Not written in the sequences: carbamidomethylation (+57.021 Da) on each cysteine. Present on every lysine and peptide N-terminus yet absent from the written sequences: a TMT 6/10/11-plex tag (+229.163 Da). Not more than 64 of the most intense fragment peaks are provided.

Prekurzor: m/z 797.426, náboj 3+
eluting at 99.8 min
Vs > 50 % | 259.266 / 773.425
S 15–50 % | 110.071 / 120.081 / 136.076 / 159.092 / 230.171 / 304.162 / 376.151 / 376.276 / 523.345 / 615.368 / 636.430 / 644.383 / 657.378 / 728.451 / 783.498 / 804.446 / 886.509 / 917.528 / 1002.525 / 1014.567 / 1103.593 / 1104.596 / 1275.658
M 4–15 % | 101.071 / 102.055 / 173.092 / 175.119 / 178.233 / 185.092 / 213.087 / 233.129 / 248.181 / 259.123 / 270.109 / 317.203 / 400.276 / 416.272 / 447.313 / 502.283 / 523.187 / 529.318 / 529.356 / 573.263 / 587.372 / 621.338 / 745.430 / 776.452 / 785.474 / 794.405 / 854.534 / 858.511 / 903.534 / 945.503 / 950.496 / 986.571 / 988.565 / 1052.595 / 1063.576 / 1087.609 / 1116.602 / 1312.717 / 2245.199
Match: SVIDELQPYDM(+15.99)AFIFK, good
Calculated monoisotopic mass: 2389.2645 Da
Peak labels:
- 773.425: b5
- 230.171: whole tag
- 644.383: b4
- 376.276: y1
- 523.345: y2
- 1014.567: b7
- 886.509: b6
- 120.081: Imm-F
- 636.430: y3
- 136.076: Imm-Y
- 783.498: y4
- 376.151: int(PYD)
- 416.272: b2
- 854.534: y5
- 529.356: b3
- 745.430: a5
- 1312.717: y9-CH4SO
- 317.203: b1
- 523.187: int(PYDM(+15.99))
- 1052.595: y7-CH4SO
- 1116.602: y7
- 858.511: a6
- 986.571: a7
- 101.071: Imm-Q
- 102.055: Imm-E

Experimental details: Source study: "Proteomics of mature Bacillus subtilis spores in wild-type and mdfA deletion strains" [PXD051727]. Sample organism: Bacillus subtilis PY79. Experimental condition: strain: PY79; material: mature spores; extract: high pH reversed-phase peptide fraction; fraction: 4. The sample was digested using trypsin. Run on Orbitrap Fusion.